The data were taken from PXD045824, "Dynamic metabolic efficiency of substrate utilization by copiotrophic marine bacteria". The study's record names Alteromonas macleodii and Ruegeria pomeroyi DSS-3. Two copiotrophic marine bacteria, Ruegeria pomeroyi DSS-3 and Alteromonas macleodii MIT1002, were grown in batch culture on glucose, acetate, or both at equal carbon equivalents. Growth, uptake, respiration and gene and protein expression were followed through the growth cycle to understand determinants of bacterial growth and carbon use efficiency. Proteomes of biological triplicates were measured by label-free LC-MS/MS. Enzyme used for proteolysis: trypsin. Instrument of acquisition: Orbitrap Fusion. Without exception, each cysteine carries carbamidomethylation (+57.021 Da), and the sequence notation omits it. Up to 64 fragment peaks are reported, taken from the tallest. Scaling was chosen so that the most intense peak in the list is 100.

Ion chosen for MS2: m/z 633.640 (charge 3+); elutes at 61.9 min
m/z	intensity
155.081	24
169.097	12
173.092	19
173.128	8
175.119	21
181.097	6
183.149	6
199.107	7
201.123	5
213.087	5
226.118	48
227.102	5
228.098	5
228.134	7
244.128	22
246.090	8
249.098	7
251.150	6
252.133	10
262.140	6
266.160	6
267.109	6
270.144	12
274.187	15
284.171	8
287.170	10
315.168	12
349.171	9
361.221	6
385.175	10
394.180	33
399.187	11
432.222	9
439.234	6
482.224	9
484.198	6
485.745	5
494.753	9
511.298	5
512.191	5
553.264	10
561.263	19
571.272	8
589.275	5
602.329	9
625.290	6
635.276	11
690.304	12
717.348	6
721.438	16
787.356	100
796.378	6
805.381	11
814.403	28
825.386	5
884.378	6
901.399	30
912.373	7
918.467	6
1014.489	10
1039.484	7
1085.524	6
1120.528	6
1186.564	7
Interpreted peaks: {"y1": 175.119, "y3": 432.222, "y4": 561.263, "y5": 690.304, "y6": 787.356, "y6^2": 394.180, "y7": 901.399, "y8": 1014.489, "y9": 1085.524, "y10": 1186.564, "b2": 173.092, "b3": 244.128, "b4": 315.168, "b9": 814.403, "y6-H2O^2": 385.175, "y7-NH3": 884.378, "b2-H2O": 155.081, "b3-H2O": 226.118, "b9-H2O": 796.378, "a4": 287.170, "internal-AP": 169.097, "internal-PE-CO": 199.107, "internal-PE": 227.102, "internal-LN": 228.134, "internal-PAT-H2O": 252.133, "internal-PAT": 270.144, "internal-PATE": 399.187, "internal-PATETA": 571.272}
Suggested sequence: ATAAPATETALNPEEQER
ID confidence: 99%
Observed mass: 1897.898 Da
Probably co-isolated: MNEHLTVVDHPLVQHK (3+), giving b2 246.090, y2 284.171, y4 511.298, b4 512.191, y6 721.438, b7 825.386, b9 1039.484